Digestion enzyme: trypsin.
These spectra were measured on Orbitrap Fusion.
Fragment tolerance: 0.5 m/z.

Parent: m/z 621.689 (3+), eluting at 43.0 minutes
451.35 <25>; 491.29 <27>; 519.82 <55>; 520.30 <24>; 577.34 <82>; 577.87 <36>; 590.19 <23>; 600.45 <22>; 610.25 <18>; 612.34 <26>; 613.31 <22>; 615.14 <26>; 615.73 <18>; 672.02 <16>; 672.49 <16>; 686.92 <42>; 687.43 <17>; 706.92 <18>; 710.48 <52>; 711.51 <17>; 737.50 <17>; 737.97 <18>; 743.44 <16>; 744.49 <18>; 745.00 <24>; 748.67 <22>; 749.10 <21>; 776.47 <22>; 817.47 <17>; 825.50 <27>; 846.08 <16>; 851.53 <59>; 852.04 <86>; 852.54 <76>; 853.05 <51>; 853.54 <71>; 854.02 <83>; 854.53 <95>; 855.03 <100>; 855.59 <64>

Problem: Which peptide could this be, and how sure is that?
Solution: [TMTpro]-ADK[TMTpro]DDC[Carbamidomethyl]VK[TMTpro]
Posterior probability: 98%

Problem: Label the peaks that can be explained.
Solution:
y1+ 451.35
b2+ 491.29
b4++ 519.82
b5++ 577.34
y6++ 686.92
b7++ 706.92
y3+ 710.48
y3+ isotope 711.51
y7++ 744.49
y4+ 825.50